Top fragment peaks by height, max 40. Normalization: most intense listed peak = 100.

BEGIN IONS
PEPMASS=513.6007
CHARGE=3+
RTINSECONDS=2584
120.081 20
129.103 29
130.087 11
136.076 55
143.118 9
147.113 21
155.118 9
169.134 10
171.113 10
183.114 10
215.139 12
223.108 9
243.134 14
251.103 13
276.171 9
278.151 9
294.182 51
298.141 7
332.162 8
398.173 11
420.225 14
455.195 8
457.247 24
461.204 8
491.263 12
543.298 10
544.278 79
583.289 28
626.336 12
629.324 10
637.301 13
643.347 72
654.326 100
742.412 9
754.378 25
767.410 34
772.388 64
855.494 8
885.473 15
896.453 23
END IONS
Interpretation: KQYYALEVSYFK - 99%
Mods: none | Elemental formula: C75H107N15O20 | Calculated monoisotopic mass: 1537.7817 Da | Precursor error: -0.9 ppm | Intensity explained: 84% | Precursor neutral mass: 1537.780 Da | Stretches of unproven order: K1-Y3
Fragment annotation: immonium F 120.081, y1-18 129.103, y1-17 130.087, immonium Y 136.076, y1 147.113, LE-28 internal 215.139, SY-28 internal 223.108, LE internal 243.134, SY internal 251.103, y2-18 276.171, y2 294.182, YYA internal 398.173, b3 420.225, QYY internal 455.195, y3 457.247, y4 544.278, b4 583.289, b5-17 637.301, y5 643.347, b5 654.326, y6-18 754.378, b6 767.410, y6 772.388, y7 885.473, b7 896.453

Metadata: Organism of origin: Homo sapiens. These are HCD spectra.